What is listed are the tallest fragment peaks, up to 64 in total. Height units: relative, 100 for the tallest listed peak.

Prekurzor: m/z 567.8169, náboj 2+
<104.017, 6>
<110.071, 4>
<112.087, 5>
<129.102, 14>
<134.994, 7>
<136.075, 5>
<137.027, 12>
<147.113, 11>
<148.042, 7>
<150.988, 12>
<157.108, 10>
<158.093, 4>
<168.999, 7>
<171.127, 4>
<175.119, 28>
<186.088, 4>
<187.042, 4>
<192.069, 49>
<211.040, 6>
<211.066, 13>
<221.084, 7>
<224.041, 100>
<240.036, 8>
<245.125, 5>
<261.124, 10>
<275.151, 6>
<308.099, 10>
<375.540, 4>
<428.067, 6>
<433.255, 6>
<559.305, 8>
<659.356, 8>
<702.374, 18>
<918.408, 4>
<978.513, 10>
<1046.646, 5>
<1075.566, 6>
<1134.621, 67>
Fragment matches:
175.119	y1
702.374	y6
978.513	y8
433.255	b3
659.356	b5
157.108	y1-18
158.093	y1-17
245.125	y2-17
559.305	prec-17^2+
1134.621	prec
112.087	immonium R-17
136.075	immonium Y
Sequence: RYIPELTSR
Confidence: confident
Molecular formula: C50H83N15O15
Theoretical neutral mass: 1133.6193 Da
Share of listed intensity explained: 35%
Bond coverage: 4 of 8
Protein match: DNA polymerase I (polA, O34996)
Taxon: Bacillus subtilis
Precursor neutral mass: 1133.619 Da

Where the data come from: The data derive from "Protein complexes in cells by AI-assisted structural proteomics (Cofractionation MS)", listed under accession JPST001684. Sample species: Bacillus subtilis subsp. subtilis str. 168. Sample details: strain: 168. Enzyme: trypsin. Which instrument? Q Exactive.